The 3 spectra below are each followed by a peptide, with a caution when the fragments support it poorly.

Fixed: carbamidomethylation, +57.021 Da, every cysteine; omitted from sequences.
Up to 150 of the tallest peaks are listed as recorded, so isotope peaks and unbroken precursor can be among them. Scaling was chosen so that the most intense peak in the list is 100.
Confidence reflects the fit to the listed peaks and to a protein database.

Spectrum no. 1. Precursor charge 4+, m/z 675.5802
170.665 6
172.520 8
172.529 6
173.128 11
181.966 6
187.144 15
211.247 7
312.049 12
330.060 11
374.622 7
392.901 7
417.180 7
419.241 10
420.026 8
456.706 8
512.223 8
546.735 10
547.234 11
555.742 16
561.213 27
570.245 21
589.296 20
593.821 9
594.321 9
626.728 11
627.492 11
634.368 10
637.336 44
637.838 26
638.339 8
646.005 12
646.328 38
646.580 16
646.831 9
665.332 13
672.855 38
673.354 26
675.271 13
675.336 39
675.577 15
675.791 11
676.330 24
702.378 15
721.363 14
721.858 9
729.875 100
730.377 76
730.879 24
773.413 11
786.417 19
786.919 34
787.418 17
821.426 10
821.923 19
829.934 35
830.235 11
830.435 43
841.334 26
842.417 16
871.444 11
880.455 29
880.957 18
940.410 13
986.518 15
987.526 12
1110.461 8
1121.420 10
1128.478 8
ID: TLKS[Phospho]DTDVTSLNASTVSHQSKPFR
Probability: 55%
Alternative assignments: T[Phospho]LKSDTDVTSLNASTVSHQSKPFR, probability 30%; TLKSDT[Phospho]DVTSLNASTVSHQSKPFR, probability 10%
The peaks do not settle the modification site.
Observed mass: 2698.292 Da
Ion assignments, assuming the first:
mz,ion
729.875,y13^2
730.377,y13^2 M+1
637.336,y11^2
830.435,y15^2 M+1
672.855,y12^2
829.934,y15^2
786.919,y14^2 M+1
880.455,y16^2
673.354,y12^2 M+1
841.334,b7
637.838,y11^2 M+1
730.879,y13^2 M+2
821.923,y15-NH3^2 M+1
786.417,y14^2
880.957,y16^2 M+1
787.418,y14^2 M+2
555.742,b10-H2O^2
986.518,y8
675.577,precursor^4
187.144,a2
721.363,y13-NH3^2
940.410,b8
987.526,y8 M+1
419.241,y3
821.426,y15-NH3^2
634.368,y5
594.321,y10^2 M+1
721.858,y13-NH3^2 M+1
593.821,y10^2
1110.461,b10-H2O
1128.478,b10
638.339,y11^2 M+2
512.223,b9-H2O^2

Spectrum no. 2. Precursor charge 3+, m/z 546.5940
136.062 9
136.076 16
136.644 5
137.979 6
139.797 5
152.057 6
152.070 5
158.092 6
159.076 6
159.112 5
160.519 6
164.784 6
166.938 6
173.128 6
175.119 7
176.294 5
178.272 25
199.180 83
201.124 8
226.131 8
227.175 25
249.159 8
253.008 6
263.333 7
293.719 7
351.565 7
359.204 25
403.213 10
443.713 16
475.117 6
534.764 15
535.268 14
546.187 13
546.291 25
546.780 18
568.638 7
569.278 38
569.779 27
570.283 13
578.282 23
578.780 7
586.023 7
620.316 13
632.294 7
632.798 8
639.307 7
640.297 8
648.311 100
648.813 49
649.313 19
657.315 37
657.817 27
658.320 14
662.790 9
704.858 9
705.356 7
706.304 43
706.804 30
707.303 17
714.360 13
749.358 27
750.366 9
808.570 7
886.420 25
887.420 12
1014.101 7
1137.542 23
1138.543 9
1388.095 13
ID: ILSASS[Phospho]IHENFPSR
Probability: 90%
Alternative assignments: ILSAS[Phospho]SIHENFPSR, probability 10%
The peaks do not settle the modification site.
Elemental formula: C68H109N20O25P; Intensity explained: 46%; Observed mass: 1636.760 Da; Order not fixed by the main ion series: A4-I7, N10-F11, P12-S13
Ion assignments, assuming the first:
mz,ion
199.180,a2
706.304,y12^2
657.315,y12-H3PO4^2
706.804,y12^2 M+1
749.358,y6
657.817,y12-H3PO4^2 M+1
359.204,y3
886.420,y7
227.175,b2
578.282,y10-H3PO4^2
707.303,y12^2 M+2
443.713,y7^2
534.764,y9-H3PO4^2
658.320,y12-H3PO4^2 M+2
535.268,y9-H3PO4^2 M+1
620.316,y5
887.420,y7 M+1
750.366,y6 M+1
662.790,y11^2
201.124,int(LS)
578.780,y10-H3PO4^2 M+1
175.119,y1
158.092,y1-NH3
173.128,int(LS-CO)
159.076,int(SA)

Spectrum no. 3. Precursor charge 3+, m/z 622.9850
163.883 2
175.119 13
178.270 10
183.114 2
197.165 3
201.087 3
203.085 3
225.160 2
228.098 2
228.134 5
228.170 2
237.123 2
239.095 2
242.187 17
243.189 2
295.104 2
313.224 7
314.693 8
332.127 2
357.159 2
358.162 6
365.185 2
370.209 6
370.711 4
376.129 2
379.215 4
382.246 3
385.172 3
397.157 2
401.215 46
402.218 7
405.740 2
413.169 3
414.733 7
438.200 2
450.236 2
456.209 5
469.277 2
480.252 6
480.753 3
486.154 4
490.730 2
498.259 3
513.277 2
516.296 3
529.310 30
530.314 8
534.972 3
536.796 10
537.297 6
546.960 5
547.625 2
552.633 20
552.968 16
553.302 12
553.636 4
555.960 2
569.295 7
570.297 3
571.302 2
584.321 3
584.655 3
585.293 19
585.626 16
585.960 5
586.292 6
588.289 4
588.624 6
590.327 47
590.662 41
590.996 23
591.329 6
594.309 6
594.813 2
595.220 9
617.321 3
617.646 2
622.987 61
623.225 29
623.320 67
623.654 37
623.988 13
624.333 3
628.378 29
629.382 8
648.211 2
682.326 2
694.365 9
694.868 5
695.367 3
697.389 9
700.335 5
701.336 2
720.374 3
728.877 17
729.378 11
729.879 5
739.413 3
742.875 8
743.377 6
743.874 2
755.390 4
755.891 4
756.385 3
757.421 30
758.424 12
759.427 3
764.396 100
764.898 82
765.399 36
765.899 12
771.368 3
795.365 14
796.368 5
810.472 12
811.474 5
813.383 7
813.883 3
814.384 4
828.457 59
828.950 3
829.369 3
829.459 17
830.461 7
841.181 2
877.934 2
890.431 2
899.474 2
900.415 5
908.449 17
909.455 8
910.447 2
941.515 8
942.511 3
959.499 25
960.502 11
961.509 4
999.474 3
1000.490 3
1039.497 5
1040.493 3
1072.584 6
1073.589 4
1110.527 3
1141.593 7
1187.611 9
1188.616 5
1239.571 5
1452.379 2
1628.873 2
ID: LKAS[Phospho]SLDLMAEVKPER
Probability: 95%
Alternative assignments: LKASS[Phospho]LDLMAEVKPER, probability 5%
The peaks do not settle the modification site.
Elemental formula: C77H136N21O28PS; Intensity explained: 81%; Observed mass: 1865.933 Da; Order not fixed by the main ion series: S5-L6, P14-E15
Ion assignments, assuming the first:
mz,ion
764.396,y14-H3PO4^2
764.898,y14-H3PO4^2 M+1
623.320,precursor^3 M+1
622.987,precursor^3
828.457,y7
590.327,precursor-H3PO4^3
401.215,y3
590.662,precursor-H3PO4^3 M+1
623.654,precursor^3 M+2
765.399,y14-H3PO4^2 M+2
757.421,y6
529.310,y4
628.378,y5
959.499,y8
590.996,precursor-H3PO4^3 M+2
585.293,y15^3
908.449,b8
829.459,y7 M+1
242.187,b2
728.877,y13-H3PO4^2
585.626,y15^3 M+1
795.365,b7
175.119,y1
623.988,precursor^3 M+3
765.899,y14-H3PO4^2 M+3
810.472,b8-H3PO4
758.424,y6 M+1
729.378,y13-H3PO4^2 M+1
960.502,y8 M+1
536.796,y9^2
1187.611,y10
697.389,b7-H3PO4
694.365,y12^2
530.314,y4 M+1
909.455,b8 M+1
629.382,y5 M+1
941.515,b9-H3PO4
314.693,y5^2
1141.593,b11-H3PO4
813.383,y14^2
830.461,y7 M+2
313.224,b3
402.218,y3 M+1
414.733,y7^2
1072.584,y9
591.329,precursor-H3PO4^3 M+3
480.252,y8^2
370.209,y6-H2O^2
594.309,y10^2
537.297,y9^2 M+1
586.292,y15^3 M+3
729.879,y13-H3PO4^2 M+2
585.960,y15^3 M+2
796.368,b7 M+1
1039.497,b9
811.474,b8-H3PO4 M+1
694.868,y12^2 M+1
1239.571,b11
1188.616,y10 M+1
1073.589,y9 M+1
814.384,y14^2 M+2
961.509,y8 M+2
379.215,y6^2
370.711,y6-H2O^2 M+1
813.883,y14^2 M+1
739.413,y6-H2O
942.511,b9-H3PO4 M+1
382.246,b4-H3PO4
1040.493,b9 M+1
695.367,y12^2 M+2
201.087,int(AE)
759.427,y6 M+2
480.753,y8^2 M+1
1110.527,b10
203.085,int(MA)
910.447,b8 M+2
225.160,b2-NH3
594.813,y10^2 M+1
243.189,b2 M+1
890.431,b8-H2O
332.127,int(MAE)
228.170,int(VK)
405.740,b8-H3PO4^2
469.277,b5-H3PO4

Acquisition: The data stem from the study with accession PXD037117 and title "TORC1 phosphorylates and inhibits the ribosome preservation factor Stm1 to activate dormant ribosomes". The study covers Saccharomyces cerevisiae and Homo sapiens. Spectrometer: Orbitrap Fusion Lumos.